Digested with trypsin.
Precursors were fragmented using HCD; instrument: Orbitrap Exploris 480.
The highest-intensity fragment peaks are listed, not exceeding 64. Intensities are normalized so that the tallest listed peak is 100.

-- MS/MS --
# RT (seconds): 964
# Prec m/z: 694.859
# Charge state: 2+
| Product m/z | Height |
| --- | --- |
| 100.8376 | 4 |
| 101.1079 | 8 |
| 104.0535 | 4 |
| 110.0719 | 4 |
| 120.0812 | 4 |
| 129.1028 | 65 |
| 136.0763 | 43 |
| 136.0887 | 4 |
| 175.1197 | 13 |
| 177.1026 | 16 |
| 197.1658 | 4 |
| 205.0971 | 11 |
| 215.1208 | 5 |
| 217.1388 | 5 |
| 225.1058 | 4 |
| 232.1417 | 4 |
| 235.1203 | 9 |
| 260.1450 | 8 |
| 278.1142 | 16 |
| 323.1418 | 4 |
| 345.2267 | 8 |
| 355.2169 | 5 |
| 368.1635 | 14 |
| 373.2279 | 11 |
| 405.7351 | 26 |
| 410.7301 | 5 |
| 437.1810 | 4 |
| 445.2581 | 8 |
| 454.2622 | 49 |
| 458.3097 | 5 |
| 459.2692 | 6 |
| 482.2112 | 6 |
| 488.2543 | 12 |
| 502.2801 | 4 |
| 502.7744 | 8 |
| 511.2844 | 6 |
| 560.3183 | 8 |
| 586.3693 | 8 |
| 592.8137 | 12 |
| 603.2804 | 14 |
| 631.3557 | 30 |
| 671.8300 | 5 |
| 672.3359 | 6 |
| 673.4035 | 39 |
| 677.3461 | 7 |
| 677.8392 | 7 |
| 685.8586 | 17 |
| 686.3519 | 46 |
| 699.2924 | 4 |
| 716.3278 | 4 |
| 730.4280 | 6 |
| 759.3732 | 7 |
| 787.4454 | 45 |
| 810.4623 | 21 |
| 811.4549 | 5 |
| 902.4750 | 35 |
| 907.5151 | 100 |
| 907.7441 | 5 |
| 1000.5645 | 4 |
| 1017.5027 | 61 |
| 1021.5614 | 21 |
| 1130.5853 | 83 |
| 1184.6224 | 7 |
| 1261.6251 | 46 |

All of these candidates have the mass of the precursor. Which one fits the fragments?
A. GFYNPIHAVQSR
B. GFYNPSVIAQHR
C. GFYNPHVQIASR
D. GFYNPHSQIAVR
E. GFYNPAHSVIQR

D, peptide GFYNPHSQIAVR. Matching b and y ions: 13 for A, 12 for B, 14 for C, 16 for D and 12 for E.

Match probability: 99%
Fragment assignments: {"imm H": 110.0719, "imm F": 120.0812, "imm Y": 136.0763, "y1": 175.1197, "a2": 177.1026, "b2": 205.0971, "internal-PH": 235.1203, "internal-YN": 278.1142, "y3": 345.2267, "b3": 368.1635, "y7++": 405.7351, "y8-H2O++": 445.2581, "y8++": 454.2622, "y4": 458.3097, "b4": 482.2112, "y9-H2O++": 502.2801, "y9-NH3++": 502.7744, "y9++": 511.2844, "y5": 586.3693, "y10++": 592.8137, "y6": 673.4035, "p-H2O++": 685.8586, "p-NH3++": 686.3519, "b6-NH3": 699.2924, "y7": 810.4623, "y8": 907.5151, "y9": 1021.5614, "y10": 1184.6224}
Probable co-eluting peptide: KMIDDGVATNLGR [z=2] - y2 232.1417, b2 260.1450, b3 373.2279, y4 459.2692, b4 488.2543, y5 560.3183, b5 603.2804, y6 631.3557, y7 730.4280, b7 759.3732, y8 787.4454, y9 902.4750, y10 1017.5027, y11 1130.5853, y12 1261.6251